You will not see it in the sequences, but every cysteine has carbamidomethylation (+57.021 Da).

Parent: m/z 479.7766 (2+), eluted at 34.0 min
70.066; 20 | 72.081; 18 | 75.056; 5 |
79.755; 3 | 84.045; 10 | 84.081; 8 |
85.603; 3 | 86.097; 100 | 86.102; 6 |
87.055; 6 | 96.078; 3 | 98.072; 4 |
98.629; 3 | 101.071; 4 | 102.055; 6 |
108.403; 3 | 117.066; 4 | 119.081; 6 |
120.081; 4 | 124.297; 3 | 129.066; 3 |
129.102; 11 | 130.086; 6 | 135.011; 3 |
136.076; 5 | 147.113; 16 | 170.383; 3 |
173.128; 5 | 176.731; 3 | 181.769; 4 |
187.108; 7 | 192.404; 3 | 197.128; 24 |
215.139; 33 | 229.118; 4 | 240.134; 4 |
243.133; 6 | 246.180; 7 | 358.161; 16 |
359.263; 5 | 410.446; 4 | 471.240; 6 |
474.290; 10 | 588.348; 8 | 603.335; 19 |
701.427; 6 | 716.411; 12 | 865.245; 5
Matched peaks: 72.081 (imm. V), 84.045 (imm. E-H2O), 84.081 (imm. K-NH3), 86.097 (imm. L/I), 102.055 (a1), 129.102 (y1-H2O), 130.086 (y1-NH3), 147.113 (y1), 215.139 (a2), 229.118 (internal-DI), 243.133 (b2), 246.180 (y2), 358.161 (internal-LED), 359.263 (y3), 471.240 (internal-ILED), 474.290 (y4), 603.335 (y5), 716.411 (y6)
ID: EILEDIVK 99%
Cleavages seen: 6 of 7
Species: Pseudoramibacter alactolyticus
Observed mass: 957.539 Da
Order not fixed by the main ion series: E1-I2

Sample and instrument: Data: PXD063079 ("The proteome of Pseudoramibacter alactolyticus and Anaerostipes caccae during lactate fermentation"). The study's record names Anaerostipes caccae and Pseudoramibacter alactolyticus. Mid-exponential cell pellets lysed by bead beating in deoxycholate/B-PER, TCA precipitation, reduction/alkylation, trypsin digestion, C18 tip cleanup; label-free nanoLC-MS/MS on Q Exactive, C18, positive mode, Top10 DDA. The digestion used trypsin. Mass spectrometer Q Exactive, fragmentation HCD.